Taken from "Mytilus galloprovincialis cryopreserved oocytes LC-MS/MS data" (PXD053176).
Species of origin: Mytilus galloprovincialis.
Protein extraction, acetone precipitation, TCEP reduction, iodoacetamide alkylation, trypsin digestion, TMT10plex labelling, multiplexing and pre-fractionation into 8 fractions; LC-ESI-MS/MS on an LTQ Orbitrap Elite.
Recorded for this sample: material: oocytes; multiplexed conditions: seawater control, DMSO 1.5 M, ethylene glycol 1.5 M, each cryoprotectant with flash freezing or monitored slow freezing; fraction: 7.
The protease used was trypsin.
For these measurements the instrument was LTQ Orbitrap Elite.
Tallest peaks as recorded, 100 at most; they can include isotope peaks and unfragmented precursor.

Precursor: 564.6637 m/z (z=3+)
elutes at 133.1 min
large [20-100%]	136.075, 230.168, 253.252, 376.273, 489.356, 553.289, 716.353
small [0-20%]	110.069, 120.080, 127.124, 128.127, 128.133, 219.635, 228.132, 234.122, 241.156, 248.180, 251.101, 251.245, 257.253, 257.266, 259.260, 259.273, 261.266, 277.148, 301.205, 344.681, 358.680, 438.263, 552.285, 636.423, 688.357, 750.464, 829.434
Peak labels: imm(H) at 110.069; imm(F) at 120.080; reporter ion at 127.124; reporter ion at 128.127; reporter ion at 128.133; imm(Y) at 136.075; b2++ at 219.635; int(IN) at 228.132; whole tag at 230.168; b3++ at 277.148; b1 at 301.205; b4++ at 358.680; y1 at 376.273; b2 at 438.263; y2 at 489.356; b3 at 553.289; y3 at 636.423; a4 at 688.357; b4 at 716.353; y4 at 750.464; b5 at 829.434
First choice: [+229.1629]-AHDYIINFLK[+229.1629] - almost certain
PTMs: a TMT 6/10/11-plex tag on the N-terminus and a TMT 6/10/11-plex tag on K10
Elemental formula: C75[13C]8H128N16[15N]2O19
Error: -7.1 ppm
Matched intensity: 70%
Backbone bonds with an ion: 9 of 9
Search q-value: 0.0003
Protein match: Nuclear pore complex protein Nup133 (MGAL_10B055913, A0A8B6BH84)
Protein positions: 535-544
Taxon: Mytilus galloprovincialis
Neutral mass: 1690.969 Da